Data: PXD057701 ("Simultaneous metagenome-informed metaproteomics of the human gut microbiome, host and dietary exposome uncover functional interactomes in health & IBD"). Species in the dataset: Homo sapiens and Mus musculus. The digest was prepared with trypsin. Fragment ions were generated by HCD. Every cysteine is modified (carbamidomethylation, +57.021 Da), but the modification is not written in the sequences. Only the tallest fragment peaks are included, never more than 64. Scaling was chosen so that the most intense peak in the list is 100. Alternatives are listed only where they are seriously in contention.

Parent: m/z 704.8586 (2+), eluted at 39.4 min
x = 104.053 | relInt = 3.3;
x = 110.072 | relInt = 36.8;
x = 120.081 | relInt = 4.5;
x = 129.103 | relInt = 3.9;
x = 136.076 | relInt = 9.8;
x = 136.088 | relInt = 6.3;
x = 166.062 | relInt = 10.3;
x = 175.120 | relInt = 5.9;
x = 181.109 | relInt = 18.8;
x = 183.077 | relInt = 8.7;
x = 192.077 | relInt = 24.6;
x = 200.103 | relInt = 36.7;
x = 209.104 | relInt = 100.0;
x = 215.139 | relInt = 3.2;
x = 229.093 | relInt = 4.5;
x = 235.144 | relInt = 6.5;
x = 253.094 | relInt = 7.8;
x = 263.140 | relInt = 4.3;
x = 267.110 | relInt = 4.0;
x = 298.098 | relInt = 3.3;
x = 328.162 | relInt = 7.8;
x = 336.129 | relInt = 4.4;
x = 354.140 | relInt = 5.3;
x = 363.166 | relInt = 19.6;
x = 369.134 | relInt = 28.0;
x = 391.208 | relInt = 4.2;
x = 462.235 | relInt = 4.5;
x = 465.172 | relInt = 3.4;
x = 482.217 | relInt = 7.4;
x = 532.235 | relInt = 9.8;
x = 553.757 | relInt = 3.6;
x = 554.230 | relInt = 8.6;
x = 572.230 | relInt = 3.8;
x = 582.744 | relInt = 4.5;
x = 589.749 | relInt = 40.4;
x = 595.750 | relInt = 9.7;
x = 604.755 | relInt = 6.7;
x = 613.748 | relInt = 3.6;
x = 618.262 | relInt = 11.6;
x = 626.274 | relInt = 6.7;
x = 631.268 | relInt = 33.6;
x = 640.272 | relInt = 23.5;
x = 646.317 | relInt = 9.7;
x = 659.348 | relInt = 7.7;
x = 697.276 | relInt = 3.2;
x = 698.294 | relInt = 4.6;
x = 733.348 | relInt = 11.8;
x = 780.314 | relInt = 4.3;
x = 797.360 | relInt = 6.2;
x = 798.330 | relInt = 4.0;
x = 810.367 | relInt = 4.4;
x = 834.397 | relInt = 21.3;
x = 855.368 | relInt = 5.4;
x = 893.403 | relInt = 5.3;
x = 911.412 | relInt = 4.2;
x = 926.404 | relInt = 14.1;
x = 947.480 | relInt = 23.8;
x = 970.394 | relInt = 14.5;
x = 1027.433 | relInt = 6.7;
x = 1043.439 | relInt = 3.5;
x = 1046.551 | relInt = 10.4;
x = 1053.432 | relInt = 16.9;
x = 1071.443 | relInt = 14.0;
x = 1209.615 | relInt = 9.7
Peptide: AQYVLTSPEASSR
Est. probability: 99%
Modified residues: none
Molecular formula: C60H97N17O22
Calculated mass: 1407.6994 Da
Explained intensity: 25%
From protein: Phosphatidylinositol-glycan-specific phospholipase D (Gpld1, O70362)
Location: 784-796
Taxon: Mus musculus
Residues whose order the peaks leave open: A1-Q2, P8-S12
Interpreted peaks:
y1 175.12
y6 646.32
y7 733.35
y8 834.40
y9 947.48
y10 1046.55
y11 1209.62
b2 200.10
b3 363.17
b4 462.24
y5-17 532.24
b2-17 183.08
b6-17 659.35
immonium Y 136.08